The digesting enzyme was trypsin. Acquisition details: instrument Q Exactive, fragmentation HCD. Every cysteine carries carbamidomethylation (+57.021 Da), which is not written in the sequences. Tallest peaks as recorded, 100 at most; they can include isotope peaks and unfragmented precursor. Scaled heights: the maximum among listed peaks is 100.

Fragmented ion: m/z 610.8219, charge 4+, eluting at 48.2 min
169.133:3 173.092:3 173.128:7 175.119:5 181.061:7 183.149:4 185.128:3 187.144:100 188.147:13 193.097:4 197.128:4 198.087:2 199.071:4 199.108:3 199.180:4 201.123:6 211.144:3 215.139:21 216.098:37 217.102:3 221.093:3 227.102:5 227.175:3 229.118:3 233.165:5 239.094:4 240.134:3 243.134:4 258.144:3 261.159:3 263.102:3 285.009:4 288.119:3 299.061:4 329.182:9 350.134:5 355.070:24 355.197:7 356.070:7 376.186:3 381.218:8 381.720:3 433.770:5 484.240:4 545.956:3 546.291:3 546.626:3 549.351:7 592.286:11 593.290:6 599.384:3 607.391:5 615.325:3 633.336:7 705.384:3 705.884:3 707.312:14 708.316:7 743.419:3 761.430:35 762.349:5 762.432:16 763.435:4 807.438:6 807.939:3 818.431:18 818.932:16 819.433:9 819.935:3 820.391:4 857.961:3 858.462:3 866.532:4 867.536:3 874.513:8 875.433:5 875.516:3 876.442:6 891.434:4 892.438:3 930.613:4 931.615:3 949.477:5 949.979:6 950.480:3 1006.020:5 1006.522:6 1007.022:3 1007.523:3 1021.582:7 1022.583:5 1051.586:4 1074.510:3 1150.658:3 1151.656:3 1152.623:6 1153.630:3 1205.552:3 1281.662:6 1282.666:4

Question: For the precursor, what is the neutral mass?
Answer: That works out to 2439.258 Da: (m/z − 1.00728) × 4.

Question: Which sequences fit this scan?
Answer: TISQLFDPEKEMFLPDRFVK
Assignment confidence: secure

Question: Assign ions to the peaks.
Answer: 197.13 is y3 2+; 549.35 is y4; 761.43 is y6; 381.22 is y6 2+; 874.51 is y7; 1021.58 is y8; 1152.62 is y9; 1281.66 is y10; 705.38 is y11 2+; 818.43 is y13 2+; 545.96 is y13 3+; 949.48 is y15 2+; 1006.02 is y16 2+; 215.14 is b2; 743.42 is y6-H2O; 187.14 is a2; 173.13 is int IS-CO; 183.15 is int LP-CO; 198.09 is int SQ-H2O; 199.11 is int PE-CO; 201.12 is int IS; 211.14 is int LP; 216.10 is int SQ; 227.10 is int PE; 233.17 is int LF-CO; 240.13 is int EK-H2O; 258.14 is int EK; 261.16 is int LF; 263.10 is int FD; 329.18 is int ISQ; 355.20 is int PEK; 376.19 is int LFD; 484.24 is int PEKE; 615.33 is int PDRFV; 762.35 is int PEKEMF; 188.15 is a2 isotope; 217.10 is int SQ isotope; 381.72 is y6 2+ isotope; 546.29 is y13 3+ isotope; 546.63 is y13 3+ 2nd isotope; 705.88 is y11 2+ isotope; 762.43 is y6 isotope; 763.44 is y6 2nd isotope; 818.93 is y13 2+ isotope; 819.43 is y13 2+ 2nd isotope; 819.94 is y13 2+ 3rd isotope; 875.52 is y7 isotope; 949.98 is y15 2+ isotope; 950.48 is y15 2+ 2nd isotope; 1006.52 is y16 2+ isotope; 1007.02 is y16 2+ 2nd isotope; 1007.52 is y16 2+ 3rd isotope; 1022.58 is y8 isotope; 1153.63 is y9 isotope; 1282.67 is y10 isotope